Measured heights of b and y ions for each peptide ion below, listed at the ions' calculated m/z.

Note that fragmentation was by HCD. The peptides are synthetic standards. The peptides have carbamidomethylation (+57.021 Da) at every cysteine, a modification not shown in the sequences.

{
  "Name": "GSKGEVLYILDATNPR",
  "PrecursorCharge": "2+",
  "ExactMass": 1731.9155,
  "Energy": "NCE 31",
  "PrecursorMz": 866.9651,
  "mz_array": [145.061, 175.119, 272.172, 273.156, 330.177, 459.220, 487.262, 558.299, 671.372, 673.326, 786.410, 794.938, 899.495, 947.520, 1060.604, 1062.558, 1175.631, 1274.710, 1403.753, 1460.774, 1461.758],
  "intensity_array": [2, 17, 13, 6, 8, 25, 8, 79, 19, 27, 50, 18, 58, 10, 5, 100, 99, 46, 11, 43, 10],
  "ann": ["b2", "y1", "y2", "b3", "b4", "b5", "y4", "y5", "b7", "y6", "y7", "y14^2", "y8", "b9", "b10", "y9", "b11", "y11", "y12", "y13", "b14"]
}

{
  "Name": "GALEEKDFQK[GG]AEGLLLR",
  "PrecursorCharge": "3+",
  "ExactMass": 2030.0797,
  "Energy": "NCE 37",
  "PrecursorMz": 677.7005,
  "mz_array": [129.066, 175.119, 242.150, 288.203, 371.193, 372.182, 401.287, 500.235, 507.309, 514.371, 571.393, 628.330, 700.435, 743.357, 766.433, 771.472, 830.954, 890.425, 895.476, 952.018, 1013.610, 1018.484, 1141.669, 1288.737, 1403.764],
  "intensity_array": [9, 30, 16, 12, 9, 4, 16, 4, 3, 9, 74, 2, 75, 13, 8, 100, 4, 13, 4, 2, 28, 7, 9, 10, 10],
  "ann": ["b2", "y1", "b3", "y2", "b4", "b7^2", "y3", "b5", "y8^2", "y4", "y5", "b6", "y6", "b7", "y12^2", "y7", "y13^2", "b8", "y14^2", "y15^2", "y8", "b9", "y9", "y10", "y11"]
}

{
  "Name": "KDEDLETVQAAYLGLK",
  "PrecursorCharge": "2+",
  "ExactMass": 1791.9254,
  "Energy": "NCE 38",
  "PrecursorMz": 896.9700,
  "mz_array": [147.113, 244.129, 260.197, 317.218, 373.172, 430.302, 465.724, 488.199, 529.754, 565.272, 593.366, 601.283, 664.403, 730.325, 735.440, 831.373, 863.499, 930.441, 962.567, 1058.500, 1063.615, 1129.537, 1192.657, 1200.574, 1305.741, 1363.638],
  "intensity_array": [83, 45, 34, 100, 38, 80, 5, 44, 9, 15, 51, 20, 30, 21, 28, 19, 18, 23, 12, 9, 16, 6, 10, 12, 4, 3],
  "ann": ["y1", "b2", "y2", "y3", "b3", "y4", "b8^2", "b4", "b9^2", "b10^2", "y5", "b5", "y6", "b6", "y7", "b7", "y8", "b8", "y9", "b9", "y10", "b10", "y11", "b11", "y12", "b12"]
}

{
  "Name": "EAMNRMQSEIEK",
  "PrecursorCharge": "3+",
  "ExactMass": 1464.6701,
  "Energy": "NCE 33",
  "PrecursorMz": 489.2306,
  "mz_array": [147.113, 201.087, 276.155, 303.161, 389.239, 510.761, 518.282, 567.782, 605.314, 633.302, 668.821, 733.373, 864.413, 948.403, 1190.529],
  "intensity_array": [38, 7, 32, 1, 24, 29, 9, 100, 44, 71, 14, 12, 7, 4, 2],
  "ann": ["y1", "b2", "y2", "y5^2", "y3", "y8^2", "y4", "y9^2", "y5", "y10^2", "y11^2", "y6", "y7", "b8", "b10"]
}

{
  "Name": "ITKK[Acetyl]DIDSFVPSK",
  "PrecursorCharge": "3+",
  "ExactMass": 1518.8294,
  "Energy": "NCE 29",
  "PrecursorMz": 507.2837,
  "mz_array": [147.113, 215.139, 234.145, 314.687, 331.198, 332.687, 371.229, 428.742, 472.258, 513.340, 545.793, 628.366, 653.356, 664.366, 703.880, 741.451, 779.393, 856.477, 892.477, 943.509, 1007.504, 1090.578, 1177.610],
  "intensity_array": [13, 8, 7, 8, 78, 2, 3, 9, 5, 2, 3, 21, 17, 23, 100, 4, 25, 3, 3, 3, 3, 9, 5],
  "ann": ["y1", "b2", "y2", "b5^2", "y3", "y6^2", "b6^2", "b7^2", "b8^2", "b4", "b9^2", "b5", "y11^2", "y6", "y12^2", "b6", "y7", "b7", "y8", "b8", "y9", "b9", "y10"]
}

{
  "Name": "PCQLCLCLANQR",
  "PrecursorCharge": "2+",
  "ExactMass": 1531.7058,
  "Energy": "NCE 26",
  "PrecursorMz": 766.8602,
  "mz_array": [175.119, 258.091, 303.178, 386.149, 417.220, 488.258, 499.233, 601.342, 659.264, 718.334, 761.372, 772.348, 874.456, 932.379, 1034.487, 1045.463, 1116.500, 1147.571, 1275.630],
  "intensity_array": [13, 84, 8, 70, 29, 32, 42, 23, 28, 33, 83, 11, 55, 10, 100, 11, 9, 71, 71],
  "ann": ["y1", "b2", "y2", "b3", "y3", "y4", "b4", "y5", "b5", "y11^2", "y6", "b6", "y7", "b7", "y8", "b8", "b9", "y9", "y10"]
}

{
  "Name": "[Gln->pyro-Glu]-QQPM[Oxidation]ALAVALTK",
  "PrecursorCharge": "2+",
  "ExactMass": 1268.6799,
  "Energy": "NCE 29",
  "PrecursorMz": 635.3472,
  "mz_array": [147.113, 240.098, 248.160, 337.151, 361.245, 432.282, 484.186, 515.802, 531.350, 555.223, 602.387, 668.307, 715.471, 739.344, 786.508, 933.544, 1030.597, 1123.582],
  "intensity_array": [13, 3, 5, 2, 3, 5, 4, 100, 3, 5, 11, 2, 5, 2, 9, 3, 4, 2],
  "ann": ["y1", "b2", "y2", "b3", "y3", "y4", "b4", "y10^2", "y5", "b5", "y6", "b6", "y7", "b7", "y8", "y9", "y10", "b11"]
}